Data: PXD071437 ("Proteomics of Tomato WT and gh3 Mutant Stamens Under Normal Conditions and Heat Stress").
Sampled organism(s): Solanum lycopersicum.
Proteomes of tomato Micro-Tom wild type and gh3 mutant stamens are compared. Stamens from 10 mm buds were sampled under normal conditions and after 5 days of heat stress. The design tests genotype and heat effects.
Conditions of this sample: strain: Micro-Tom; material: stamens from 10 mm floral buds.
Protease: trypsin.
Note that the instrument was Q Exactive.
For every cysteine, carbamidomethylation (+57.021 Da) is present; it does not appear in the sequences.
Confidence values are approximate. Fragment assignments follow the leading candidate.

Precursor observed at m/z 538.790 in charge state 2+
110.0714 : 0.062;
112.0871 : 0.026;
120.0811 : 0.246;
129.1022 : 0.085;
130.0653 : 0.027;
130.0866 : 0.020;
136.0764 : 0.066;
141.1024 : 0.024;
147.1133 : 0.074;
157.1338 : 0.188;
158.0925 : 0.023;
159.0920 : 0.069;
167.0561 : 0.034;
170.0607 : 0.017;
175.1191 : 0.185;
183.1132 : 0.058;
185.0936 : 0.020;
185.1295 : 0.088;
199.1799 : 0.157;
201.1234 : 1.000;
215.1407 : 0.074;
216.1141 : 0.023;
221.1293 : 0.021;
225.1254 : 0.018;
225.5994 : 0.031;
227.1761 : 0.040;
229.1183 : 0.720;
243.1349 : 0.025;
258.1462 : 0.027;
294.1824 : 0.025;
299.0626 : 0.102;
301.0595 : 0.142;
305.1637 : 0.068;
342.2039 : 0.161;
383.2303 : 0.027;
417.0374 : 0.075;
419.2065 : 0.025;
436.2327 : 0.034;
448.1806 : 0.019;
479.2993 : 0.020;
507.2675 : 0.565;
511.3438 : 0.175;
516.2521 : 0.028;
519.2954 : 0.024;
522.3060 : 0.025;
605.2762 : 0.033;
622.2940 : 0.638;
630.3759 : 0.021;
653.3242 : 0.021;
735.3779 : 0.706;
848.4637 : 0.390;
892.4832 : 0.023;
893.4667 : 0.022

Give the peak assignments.
| m/z | ion |
|---|---|
| 175.12 | y1 +R |
| 436.23 | y3 +NF |
| 507.27 | y4 +A |
| 622.29 | y5 +D |
| 735.38 | y6 +L |
| 848.46 | y7 +L |
| 229.12 | b2 +DL |
| 342.20 | b3 +L |
| 158.09 | y1-NH3 |
| 305.16 | y2-NH3 |
| 419.21 | y3-NH3 |
| 201.12 | a2 |
| 199.18 | LL-CO internal |
| 227.18 | LL internal |
| 448.18 | DANF internal |
| 112.09 | imm R-NH3 |
| 120.08 | imm F |

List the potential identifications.
DLLLDANFR (99%)

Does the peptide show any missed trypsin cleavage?
None.